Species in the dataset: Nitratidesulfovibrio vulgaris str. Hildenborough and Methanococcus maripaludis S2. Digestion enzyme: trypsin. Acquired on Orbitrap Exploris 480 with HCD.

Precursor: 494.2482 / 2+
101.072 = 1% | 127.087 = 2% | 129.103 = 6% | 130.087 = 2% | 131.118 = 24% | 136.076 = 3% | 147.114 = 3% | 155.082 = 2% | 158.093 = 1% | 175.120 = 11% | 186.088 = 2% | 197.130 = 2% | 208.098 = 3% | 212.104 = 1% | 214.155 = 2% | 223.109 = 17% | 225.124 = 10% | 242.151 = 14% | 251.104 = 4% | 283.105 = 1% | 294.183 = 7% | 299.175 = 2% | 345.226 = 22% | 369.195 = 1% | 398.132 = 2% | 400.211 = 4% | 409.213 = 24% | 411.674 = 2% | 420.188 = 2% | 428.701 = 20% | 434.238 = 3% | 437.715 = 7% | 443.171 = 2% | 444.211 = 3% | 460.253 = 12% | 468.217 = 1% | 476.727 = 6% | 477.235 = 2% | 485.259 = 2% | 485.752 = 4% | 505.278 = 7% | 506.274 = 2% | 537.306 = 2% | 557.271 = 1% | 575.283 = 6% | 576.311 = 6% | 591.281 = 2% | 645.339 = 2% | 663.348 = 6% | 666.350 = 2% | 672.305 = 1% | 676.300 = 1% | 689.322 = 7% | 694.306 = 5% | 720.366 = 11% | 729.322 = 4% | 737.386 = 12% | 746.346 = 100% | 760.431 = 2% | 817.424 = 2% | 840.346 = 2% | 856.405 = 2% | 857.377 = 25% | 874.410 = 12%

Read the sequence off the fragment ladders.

The neutral mass calculated from the precursor m/z 494.2482 and charge 2+ is 986.482 Da.

Start at 19.018 (water plus a proton) and follow the y series from the C-terminus:
y1 175.120: +156.102 = R
y3 345.226: +170.106 = a gap that could be A + V, or G + L/I
y4 460.253: +115.027 = D
y5 575.283: +115.030 = D
y6 689.322: +114.039 = N
y7 746.346: +57.024 = G
y8 874.410: +128.064 = Q
From the end of the y ladder to the whole peptide (MH+): 113.08 = L/I

Series: b; read from: N-terminus; start: a proton (1.007):
b2 242.151: +241.144 = a gap that could be L/I + Q
b3 299.175: +57.024 = G

Together the steps give LQGNDD[170.106]R, with each open stretch written as its mass. I and L are not distinguished.

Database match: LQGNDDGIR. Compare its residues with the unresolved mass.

- GI: calculated 170.106, observed 170.106
Peptide mass: 986.478 Da (calculated).

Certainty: 0.99
Peaks accounted for:
y1+ 175.120
y3+ 345.226
y4+ 460.253
y5+ 575.283
y6+ 689.322
y7+ 746.346
y8+ 874.410
b2+ 242.151
b3+ 299.175
y1-NH3+ 158.093
y5-H2O+ 557.271
y7-NH3+ 729.322
y8-NH3+ 857.377
y8-H2O++ 428.701
b2-NH3+ 225.124
a2+ 214.155
internal QG 186.088
Q immonium 101.072